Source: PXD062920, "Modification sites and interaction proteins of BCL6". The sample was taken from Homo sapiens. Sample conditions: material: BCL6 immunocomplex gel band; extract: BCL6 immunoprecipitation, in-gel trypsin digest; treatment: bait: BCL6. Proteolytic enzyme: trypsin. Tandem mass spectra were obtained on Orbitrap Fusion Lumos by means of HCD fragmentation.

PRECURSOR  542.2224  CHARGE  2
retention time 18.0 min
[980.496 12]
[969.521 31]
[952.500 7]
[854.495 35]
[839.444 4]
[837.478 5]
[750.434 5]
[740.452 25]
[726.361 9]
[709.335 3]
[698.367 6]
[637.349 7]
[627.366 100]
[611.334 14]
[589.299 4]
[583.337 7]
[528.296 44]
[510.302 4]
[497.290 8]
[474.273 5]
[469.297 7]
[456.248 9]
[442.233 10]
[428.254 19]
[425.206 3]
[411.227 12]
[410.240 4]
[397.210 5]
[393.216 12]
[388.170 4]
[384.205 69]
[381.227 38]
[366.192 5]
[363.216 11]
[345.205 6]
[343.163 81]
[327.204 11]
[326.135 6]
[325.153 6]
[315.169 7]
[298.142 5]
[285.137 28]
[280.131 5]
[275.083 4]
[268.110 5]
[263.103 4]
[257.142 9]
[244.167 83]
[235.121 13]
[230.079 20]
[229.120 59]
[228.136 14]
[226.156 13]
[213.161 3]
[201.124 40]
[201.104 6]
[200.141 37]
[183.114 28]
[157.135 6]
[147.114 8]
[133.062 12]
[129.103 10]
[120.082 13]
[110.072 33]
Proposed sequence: unassigned